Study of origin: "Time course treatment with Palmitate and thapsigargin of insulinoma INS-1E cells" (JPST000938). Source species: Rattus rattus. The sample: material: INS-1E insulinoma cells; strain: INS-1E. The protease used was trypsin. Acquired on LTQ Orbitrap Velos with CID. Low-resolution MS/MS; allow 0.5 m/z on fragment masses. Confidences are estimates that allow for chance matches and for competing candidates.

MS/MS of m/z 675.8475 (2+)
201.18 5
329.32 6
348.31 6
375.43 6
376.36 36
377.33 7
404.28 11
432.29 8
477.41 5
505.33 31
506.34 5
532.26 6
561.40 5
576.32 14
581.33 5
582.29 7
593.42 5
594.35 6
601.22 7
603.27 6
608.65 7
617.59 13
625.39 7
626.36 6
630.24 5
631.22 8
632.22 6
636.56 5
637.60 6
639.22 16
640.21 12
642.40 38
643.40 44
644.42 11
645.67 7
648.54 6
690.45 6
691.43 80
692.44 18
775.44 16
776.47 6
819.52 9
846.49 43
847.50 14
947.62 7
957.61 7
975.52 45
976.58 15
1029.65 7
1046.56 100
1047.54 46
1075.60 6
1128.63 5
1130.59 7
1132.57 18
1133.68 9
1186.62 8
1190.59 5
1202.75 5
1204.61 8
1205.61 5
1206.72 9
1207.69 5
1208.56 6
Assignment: [iTRAQ8plex]-AEADQQQTR
ID confidence: 99%
Formula: C47[13C]7H91N18[15N]O21; Mass error: -2.8 ppm; Intensity explained: 49%; Backbone bonds with an ion: 7 of 8; Order taken from the database: T8-R9
Ions assigned:
201.18 5 unassigned
329.32 6 unassigned
348.31 6 a1
375.43 6 unassigned
376.36 36 b1
377.33 7 b1 isotope
404.28 11 y3
432.29 8 unassigned
477.41 5 a2
505.33 31 b2
506.34 5 b2 isotope
532.26 6 y4
561.40 5 unassigned
576.32 14 b3
581.33 5 unassigned
582.29 7 unassigned
593.42 5 unassigned
594.35 6 unassigned
601.22 7 unassigned
603.27 6 unassigned
608.65 7 unassigned
617.59 13 unassigned
625.39 7 unassigned
626.36 6 unassigned
630.24 5 unassigned
631.22 8 unassigned
632.22 6 unassigned
636.56 5 unassigned
637.60 6 unassigned
639.22 16 unassigned
640.21 12 unassigned
642.40 38 unassigned
643.40 44 y5-NH3
644.42 11 y5-NH3 isotope
645.67 7 unassigned
648.54 6 unassigned
690.45 6 unassigned
691.43 80 b4
692.44 18 b4 isotope
775.44 16 y6
776.47 6 y6 isotope
819.52 9 b5
846.49 43 y7
847.50 14 y7 isotope
947.62 7 b6
957.61 7 unassigned
975.52 45 y8
976.58 15 y8 isotope
1029.65 7 unassigned
1046.56 100 unassigned
1047.54 46 unassigned
1075.60 6 b7
1128.63 5 unassigned
1130.59 7 unassigned
1132.57 18 unassigned
1133.68 9 unassigned
1186.62 8 unassigned
1190.59 5 unassigned
1202.75 5 unassigned
1204.61 8 unassigned
1205.61 5 unassigned
1206.72 9 unassigned
1207.69 5 unassigned
1208.56 6 unassigned